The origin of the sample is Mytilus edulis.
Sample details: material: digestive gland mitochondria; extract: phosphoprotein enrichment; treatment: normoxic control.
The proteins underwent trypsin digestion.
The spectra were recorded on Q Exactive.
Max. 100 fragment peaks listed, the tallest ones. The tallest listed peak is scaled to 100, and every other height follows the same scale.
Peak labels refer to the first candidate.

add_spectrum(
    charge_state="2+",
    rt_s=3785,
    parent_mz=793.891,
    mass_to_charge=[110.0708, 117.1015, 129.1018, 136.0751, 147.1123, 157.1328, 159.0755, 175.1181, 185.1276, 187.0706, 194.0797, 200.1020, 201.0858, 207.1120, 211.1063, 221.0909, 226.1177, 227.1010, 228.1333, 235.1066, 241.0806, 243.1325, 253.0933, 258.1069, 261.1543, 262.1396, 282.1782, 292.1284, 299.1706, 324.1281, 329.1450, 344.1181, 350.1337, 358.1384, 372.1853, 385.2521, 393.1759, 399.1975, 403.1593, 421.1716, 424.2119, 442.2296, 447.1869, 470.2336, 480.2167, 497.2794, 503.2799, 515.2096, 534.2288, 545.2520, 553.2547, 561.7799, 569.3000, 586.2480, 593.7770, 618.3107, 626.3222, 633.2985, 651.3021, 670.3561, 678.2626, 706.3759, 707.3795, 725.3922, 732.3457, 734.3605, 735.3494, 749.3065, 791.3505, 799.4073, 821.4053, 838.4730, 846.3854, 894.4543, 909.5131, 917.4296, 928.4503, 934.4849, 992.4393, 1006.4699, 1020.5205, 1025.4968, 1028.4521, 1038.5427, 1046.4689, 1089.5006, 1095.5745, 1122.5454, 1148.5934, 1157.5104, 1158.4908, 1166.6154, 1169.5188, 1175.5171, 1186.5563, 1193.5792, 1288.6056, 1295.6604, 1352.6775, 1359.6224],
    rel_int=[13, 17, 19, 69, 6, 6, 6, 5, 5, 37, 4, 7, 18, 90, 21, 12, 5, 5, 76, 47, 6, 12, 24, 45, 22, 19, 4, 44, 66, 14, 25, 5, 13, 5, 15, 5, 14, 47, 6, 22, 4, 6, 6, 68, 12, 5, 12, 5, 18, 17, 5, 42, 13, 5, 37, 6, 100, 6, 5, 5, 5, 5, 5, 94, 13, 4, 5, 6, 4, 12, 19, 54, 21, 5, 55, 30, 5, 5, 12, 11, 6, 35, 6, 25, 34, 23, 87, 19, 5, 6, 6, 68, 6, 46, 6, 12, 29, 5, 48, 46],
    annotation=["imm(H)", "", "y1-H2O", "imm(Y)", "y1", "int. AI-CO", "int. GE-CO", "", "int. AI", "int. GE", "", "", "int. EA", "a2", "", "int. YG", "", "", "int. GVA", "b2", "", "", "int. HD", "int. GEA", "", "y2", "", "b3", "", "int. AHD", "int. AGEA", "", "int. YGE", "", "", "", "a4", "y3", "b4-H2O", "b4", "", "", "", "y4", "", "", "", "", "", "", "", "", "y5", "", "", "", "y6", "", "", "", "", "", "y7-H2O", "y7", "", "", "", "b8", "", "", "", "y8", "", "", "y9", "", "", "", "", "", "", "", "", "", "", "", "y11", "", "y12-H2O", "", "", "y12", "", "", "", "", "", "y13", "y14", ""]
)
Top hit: AYGEAGEAIVGVAHDK (prob. 99%)
Mods: none
Formula: C69H107N19O24
Theoretical neutral mass: 1585.7736 Da
Matched intensity: 60%